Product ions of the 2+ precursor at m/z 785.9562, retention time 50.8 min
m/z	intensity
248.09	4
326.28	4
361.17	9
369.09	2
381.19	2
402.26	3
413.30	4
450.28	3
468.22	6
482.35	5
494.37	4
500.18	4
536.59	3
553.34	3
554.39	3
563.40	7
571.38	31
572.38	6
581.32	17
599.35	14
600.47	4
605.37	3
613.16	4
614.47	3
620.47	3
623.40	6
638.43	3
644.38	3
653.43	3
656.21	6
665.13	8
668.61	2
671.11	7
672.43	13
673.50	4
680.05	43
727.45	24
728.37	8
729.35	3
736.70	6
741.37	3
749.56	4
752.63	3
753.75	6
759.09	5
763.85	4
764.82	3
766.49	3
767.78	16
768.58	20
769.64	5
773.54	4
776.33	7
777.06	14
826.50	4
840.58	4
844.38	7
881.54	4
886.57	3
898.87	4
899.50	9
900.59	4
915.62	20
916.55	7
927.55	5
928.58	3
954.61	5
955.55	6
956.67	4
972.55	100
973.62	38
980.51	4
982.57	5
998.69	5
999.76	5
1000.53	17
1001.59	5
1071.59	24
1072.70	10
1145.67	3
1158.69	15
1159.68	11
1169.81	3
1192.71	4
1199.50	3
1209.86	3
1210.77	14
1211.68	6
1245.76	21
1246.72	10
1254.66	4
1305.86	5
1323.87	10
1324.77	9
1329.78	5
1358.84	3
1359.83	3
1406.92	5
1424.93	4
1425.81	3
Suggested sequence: VLLSSVGQDTPILTK - 99%
Molecular formula: C70H123N17O23
Theoretical neutral mass: 1569.8978 Da
Error: +0.0 ppm
Residues whose order the peaks leave open: V1-L2, Q8-D9, P11-I12
Peak identities:
mz,ion
248.09,y2
326.28,b3
361.17,y3
413.30,b4
482.35,b5-18
553.34,y5-18
571.38,y5
572.38,y5 M+1
581.32,b6-18
599.35,b6
600.47,b6 M+1
638.43,b7-18
672.43,y6
673.50,y6 M+1
680.05,y13^2
727.45,y14-18^2
766.49,b8-18
777.06,precursor-18^2
881.54,b9-18
899.50,b9
900.59,b9 M+1
915.62,y8
916.55,y8 M+1
954.61,y9-18
955.55,y9-17
956.67,y9-17 M+1
972.55,y9
973.62,y9 M+1
982.57,b10-18
1000.53,b10
1001.59,b10 M+1
1071.59,y10
1072.70,y10 M+1
1158.69,y11
1159.68,y11 M+1
1192.71,b12-18
1210.77,b12
1211.68,b12 M+1
1245.76,y12
1246.72,y12 M+1
1323.87,b13
1324.77,b13 M+1
1358.84,y13
1359.83,y13 M+1
1424.93,b14
1425.81,b14 M+1

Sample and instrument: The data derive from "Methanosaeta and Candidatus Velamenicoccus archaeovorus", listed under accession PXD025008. The sample: run type: fraction series; organism: Methanosaeta and Candidatus Velamenicoccus archaeovorus (enrichment culture); material: cells; medium: methanogenic medium with limonene as carbon source; fraction: gel slice 01. Enzyme used for proteolysis: trypsin. Fragment spectra were generated by CID and measured on LTQ Orbitrap Velos. Fragment m/z values are accurate only to about 0.5.